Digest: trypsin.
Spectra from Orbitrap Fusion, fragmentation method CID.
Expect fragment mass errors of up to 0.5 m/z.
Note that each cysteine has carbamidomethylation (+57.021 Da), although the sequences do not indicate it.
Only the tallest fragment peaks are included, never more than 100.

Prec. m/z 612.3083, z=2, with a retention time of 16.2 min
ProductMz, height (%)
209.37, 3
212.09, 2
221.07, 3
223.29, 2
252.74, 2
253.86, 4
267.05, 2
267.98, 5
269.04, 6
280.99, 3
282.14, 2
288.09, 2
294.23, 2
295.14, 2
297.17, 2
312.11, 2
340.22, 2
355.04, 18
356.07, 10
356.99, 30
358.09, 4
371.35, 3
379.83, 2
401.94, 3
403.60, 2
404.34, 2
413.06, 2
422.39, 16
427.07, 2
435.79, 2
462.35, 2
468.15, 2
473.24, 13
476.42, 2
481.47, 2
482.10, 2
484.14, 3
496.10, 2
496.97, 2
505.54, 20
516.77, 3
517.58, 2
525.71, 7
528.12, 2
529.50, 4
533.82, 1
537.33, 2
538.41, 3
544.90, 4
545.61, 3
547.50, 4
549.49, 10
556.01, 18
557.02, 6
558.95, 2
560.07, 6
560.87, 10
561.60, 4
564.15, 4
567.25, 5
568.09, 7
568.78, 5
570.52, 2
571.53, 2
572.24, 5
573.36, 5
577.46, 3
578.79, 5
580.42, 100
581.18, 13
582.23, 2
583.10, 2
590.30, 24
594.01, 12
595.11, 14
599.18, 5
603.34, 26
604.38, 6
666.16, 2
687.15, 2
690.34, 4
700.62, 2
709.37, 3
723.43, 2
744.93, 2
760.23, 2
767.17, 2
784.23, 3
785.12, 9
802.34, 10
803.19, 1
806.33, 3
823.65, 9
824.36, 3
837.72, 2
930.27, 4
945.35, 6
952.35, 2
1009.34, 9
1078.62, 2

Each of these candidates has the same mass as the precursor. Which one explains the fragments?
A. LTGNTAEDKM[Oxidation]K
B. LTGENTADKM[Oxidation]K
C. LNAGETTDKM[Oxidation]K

B fits best. Ion types: b and y; matched: 12 for A, 14 for B and 8 for C.

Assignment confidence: very strong
Annotated peaks:
parent-H2O++ 603.34
y5-H2O 590.30
y9++ 505.54
y10++ 556.01
y3 422.39
b8 802.34
y9 1009.34
y7 823.65
y6 709.37
y2 294.23
b8 iso1 803.19